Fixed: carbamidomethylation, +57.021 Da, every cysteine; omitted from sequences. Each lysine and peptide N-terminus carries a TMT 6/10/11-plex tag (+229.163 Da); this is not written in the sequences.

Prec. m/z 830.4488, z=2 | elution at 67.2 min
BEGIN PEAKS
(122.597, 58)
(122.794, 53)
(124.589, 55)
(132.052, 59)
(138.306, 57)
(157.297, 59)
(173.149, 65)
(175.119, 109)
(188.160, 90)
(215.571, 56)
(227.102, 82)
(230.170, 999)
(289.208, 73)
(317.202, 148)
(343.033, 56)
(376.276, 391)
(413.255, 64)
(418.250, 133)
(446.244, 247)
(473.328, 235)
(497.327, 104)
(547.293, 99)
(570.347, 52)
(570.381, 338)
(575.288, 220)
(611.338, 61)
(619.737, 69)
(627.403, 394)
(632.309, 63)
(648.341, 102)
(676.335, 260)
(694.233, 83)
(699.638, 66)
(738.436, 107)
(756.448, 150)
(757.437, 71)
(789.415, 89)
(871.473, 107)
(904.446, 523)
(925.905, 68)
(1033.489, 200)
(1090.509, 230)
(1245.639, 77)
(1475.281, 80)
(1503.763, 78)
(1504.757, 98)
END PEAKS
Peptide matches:
  SEETLDEGPPK [0.99]
Modifications: only the fixed ones; Molecular formula: C66[13C]8H120N14[15N]2O26; Mass error: +3.7 ppm; Bond coverage: 10 of 10; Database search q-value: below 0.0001; Source protein: Peptidyl-prolyl cis-trans isomerase FKBP3 (Fkbp3, Q62446); Organism: Mus musculus; Measured neutral mass: 1658.883 Da; Residues the ladder does not order: none
Marked peaks: 230.17: tag ion | 289.21: a1 | 317.20: b1 | 376.28: y1 | 418.25: a2 | 446.24: b2 | 473.33: y2 | 547.29: a3 | 570.38: y3 | 575.29: b3 | 627.40: y4 | 648.34: a4 | 676.34: b4 | 738.44: y5-H2O | 756.45: y5 | 789.42: b5 | 871.47: y6 | 904.45: b6 | 1033.49: b7 | 1090.51: b8

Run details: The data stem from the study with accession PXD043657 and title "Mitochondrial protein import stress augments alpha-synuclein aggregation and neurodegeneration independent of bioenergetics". Species: Mus musculus. Experimental condition: material: spinal cord, Triton X-100 insoluble fraction; extract: 0.5% Triton X-100 insoluble fraction. Digestion protease: trypsin. What were the spectra measured on? Orbitrap Fusion Lumos.